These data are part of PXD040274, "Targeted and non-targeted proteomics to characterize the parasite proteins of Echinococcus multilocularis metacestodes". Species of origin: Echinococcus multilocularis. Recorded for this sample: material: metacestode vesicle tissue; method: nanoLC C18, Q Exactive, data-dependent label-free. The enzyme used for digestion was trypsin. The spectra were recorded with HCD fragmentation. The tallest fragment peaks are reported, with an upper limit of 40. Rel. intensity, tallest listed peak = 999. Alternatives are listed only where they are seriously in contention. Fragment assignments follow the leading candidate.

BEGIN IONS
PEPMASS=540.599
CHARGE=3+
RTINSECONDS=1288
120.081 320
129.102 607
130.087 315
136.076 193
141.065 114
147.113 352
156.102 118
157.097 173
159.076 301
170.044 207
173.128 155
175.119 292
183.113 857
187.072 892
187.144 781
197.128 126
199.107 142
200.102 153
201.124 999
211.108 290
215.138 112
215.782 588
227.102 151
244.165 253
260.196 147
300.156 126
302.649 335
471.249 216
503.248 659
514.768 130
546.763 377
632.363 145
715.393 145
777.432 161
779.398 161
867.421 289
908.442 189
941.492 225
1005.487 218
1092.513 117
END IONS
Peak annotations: 147.11 -> y1 +K, 260.20 -> y2 +L, 632.36 -> y5 +DEK, 779.40 -> y6 +M(+15.99), 908.44 -> y7 +E, 1005.49 -> y8 +P, 503.25 -> y8++, 1092.51 -> y9 +S, 546.76 -> y9++, 129.10 -> y1-H2O, 130.09 -> y1-NH3, 715.39 -> y6-CH4SO, 941.49 -> y8-CH4SO, 471.25 -> y8-CH4SO++, 514.77 -> y9-CH4SO++, 211.11 -> b2-H2O, 201.12 -> a2, 300.16 -> internal-GEI
Best candidate: EVGEISPEM(+15.99)DEKLK
Match probability: 99%
Modifications: oxidation on M9; Monoisotopic mass: 1618.7760 Da; Bond coverage: 7 of 13; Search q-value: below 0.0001; Source protein: ATP synthase subunit alpha (EmuJ_000720500, A0A068Y4E4); Residues: 521-534; Organism: Echinococcus multilocularis; Neutral mass: 1618.775 Da; Order not fixed by the main ion series: E1-I5, D10-K12